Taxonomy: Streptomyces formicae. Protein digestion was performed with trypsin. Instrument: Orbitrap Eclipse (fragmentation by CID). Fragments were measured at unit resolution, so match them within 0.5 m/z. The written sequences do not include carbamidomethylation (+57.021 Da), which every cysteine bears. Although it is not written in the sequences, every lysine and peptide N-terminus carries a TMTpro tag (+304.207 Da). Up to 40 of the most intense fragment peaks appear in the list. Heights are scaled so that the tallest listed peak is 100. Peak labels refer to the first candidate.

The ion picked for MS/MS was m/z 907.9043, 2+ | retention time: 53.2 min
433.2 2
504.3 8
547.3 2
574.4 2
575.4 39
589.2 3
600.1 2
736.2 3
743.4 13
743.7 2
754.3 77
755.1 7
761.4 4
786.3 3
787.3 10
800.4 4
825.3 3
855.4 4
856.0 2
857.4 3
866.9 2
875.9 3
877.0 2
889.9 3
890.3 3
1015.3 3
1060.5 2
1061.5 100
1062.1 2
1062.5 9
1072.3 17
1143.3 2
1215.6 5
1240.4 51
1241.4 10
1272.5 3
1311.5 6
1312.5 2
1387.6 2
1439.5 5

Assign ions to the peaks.
- y5, 600.1
- y7, 754.3
- y10, 1015.3
- y11, 1072.3
- y12, 1143.3
- y13, 1240.4
- y14, 1311.5
- y16, 1439.5
- b2, 433.2
- b3, 504.3
- b4, 575.4
- b6, 743.4
- b7, 800.4
- b8, 857.4
- b10, 1061.5
- b12, 1215.6
- b13, 1272.5
- b14, 1387.6
- y7-H2O, 736.2
- a4, 547.3
- y7 13C, 755.1
- y13 13C, 1241.4
- y14 13C, 1312.5

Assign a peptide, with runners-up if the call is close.
AGAAPAGGGM[Oxidation]PGGDM[Oxidation]DF
Conf.: almost certain

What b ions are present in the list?
b2, b3, b4, b6, b7, b8, b10, b12, b13 and b14.

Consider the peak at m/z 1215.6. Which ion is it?
The ion b12 gives the peak at m/z 1215.6; it corresponds to the first 12 residues (AGAAPAGGGMPG), charge 1+.

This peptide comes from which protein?
Chaperonin GroEL (groEL, A0A291QB28), residues 525 to 541.

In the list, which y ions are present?
y5, y7, y10, y11, y12, y13, y14 and y16.